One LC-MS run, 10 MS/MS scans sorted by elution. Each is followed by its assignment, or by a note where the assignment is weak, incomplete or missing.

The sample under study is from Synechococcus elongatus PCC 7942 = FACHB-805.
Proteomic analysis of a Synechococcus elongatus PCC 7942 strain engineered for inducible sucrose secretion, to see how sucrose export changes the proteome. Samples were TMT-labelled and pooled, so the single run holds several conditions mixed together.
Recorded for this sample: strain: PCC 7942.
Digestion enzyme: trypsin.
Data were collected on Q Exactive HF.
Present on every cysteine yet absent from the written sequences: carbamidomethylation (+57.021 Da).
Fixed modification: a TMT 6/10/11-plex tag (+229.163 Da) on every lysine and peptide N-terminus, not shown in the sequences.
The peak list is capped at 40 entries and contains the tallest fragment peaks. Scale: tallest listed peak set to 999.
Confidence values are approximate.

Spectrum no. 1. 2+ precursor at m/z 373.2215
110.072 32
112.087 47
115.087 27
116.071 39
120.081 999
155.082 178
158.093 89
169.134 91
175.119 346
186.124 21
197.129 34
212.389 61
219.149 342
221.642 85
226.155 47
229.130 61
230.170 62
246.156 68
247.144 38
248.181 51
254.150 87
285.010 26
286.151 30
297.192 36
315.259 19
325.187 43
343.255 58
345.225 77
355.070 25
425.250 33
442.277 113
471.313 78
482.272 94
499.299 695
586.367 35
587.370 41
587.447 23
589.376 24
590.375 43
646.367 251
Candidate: none found

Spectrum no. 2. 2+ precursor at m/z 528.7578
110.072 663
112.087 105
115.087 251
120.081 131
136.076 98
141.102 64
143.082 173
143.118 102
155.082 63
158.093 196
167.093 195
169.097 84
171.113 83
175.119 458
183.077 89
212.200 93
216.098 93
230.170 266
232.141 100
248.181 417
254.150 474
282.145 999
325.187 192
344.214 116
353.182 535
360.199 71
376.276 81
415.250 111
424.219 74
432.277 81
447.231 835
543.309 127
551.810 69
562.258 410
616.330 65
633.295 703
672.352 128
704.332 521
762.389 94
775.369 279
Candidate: no confident match

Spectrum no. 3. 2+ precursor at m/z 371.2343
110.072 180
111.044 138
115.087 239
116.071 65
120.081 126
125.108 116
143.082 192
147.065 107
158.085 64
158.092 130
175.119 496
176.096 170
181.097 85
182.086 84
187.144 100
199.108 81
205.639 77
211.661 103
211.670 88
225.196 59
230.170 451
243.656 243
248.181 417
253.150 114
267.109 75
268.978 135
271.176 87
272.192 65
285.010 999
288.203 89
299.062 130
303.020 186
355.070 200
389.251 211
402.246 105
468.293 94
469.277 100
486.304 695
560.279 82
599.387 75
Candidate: no peptide assigned

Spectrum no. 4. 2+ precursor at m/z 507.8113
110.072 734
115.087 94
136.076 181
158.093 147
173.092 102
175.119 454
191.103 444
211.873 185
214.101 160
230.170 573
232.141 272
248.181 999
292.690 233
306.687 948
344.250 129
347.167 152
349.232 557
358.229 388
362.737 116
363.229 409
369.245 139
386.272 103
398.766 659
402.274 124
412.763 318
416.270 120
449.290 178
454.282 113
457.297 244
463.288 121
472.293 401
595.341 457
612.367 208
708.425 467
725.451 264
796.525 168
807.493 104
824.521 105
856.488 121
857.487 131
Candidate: RPELVTA
How sure: 0.80
Alternatives: something else (confidence 0.20)
Peak annotations: 191.103 is y2 | 386.272 is b1 | 612.367 is b3 | 725.451 is b4 | 363.229 is b4^2+ | 824.521 is b5 | 412.763 is b5^2+ | 463.288 is b6^2+ | 173.092 is y2-H2O | 595.341 is b3-NH3 | 708.425 is b4-NH3 | 807.493 is b5-NH3 | 454.282 is b6-H2O^2+ | 796.525 is a5 | 230.170 is tag ion

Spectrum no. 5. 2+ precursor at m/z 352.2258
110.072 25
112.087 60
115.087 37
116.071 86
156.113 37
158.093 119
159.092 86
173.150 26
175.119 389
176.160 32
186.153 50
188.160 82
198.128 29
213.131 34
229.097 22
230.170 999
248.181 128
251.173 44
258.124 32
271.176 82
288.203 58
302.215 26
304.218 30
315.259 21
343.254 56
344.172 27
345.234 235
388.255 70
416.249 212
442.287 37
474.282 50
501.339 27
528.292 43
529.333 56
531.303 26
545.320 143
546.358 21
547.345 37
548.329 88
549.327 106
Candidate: no confident match

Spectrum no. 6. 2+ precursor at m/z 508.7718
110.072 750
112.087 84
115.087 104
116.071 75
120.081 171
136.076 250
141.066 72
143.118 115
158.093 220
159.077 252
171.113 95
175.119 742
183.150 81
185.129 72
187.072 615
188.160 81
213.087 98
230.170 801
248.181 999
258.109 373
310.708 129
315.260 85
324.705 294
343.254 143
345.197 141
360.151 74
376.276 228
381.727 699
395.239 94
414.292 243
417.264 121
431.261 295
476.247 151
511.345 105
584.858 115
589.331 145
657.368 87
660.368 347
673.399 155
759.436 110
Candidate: no reliable match

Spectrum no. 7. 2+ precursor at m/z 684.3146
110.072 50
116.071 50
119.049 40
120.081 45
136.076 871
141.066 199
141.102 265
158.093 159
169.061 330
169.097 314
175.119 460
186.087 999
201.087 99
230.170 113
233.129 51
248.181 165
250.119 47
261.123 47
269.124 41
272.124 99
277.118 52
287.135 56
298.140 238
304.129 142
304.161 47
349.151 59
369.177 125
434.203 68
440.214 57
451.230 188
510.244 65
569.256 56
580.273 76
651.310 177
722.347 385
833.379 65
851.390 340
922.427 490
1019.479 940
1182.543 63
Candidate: unidentified

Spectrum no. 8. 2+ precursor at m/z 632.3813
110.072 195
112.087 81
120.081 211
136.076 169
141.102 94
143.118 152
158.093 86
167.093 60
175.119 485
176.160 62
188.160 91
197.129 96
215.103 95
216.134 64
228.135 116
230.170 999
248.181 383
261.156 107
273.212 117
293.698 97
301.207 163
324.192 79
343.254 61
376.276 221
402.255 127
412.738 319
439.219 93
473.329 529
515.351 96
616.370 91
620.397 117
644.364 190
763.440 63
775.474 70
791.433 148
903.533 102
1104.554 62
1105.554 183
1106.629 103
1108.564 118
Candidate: AIYAERRR
How sure: 0.35
Alternatives: something else (confidence 0.65)
Peak annotations: 175.119 is y1 | 616.370 is y4 | 301.207 is b1 | 158.093 is y1-NH3 | 273.212 is a1 | 112.087 is imm. R-NH3 | 136.076 is imm. Y | 230.170 is tag ion

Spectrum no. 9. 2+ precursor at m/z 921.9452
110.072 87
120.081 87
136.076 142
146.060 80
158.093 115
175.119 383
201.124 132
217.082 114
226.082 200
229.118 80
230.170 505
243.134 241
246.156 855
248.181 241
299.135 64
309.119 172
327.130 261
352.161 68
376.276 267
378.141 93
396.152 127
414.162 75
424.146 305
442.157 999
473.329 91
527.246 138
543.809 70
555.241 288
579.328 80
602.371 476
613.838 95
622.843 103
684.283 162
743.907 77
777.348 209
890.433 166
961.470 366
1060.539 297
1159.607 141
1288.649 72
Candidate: no peptide assigned

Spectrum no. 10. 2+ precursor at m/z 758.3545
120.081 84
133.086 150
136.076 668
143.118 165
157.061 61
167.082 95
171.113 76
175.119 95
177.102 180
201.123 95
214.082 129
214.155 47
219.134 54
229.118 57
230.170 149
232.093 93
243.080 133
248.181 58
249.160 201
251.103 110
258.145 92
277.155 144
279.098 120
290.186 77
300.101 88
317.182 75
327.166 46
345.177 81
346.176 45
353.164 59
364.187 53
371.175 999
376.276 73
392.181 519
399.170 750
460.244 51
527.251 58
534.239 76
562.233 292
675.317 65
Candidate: no peptide assigned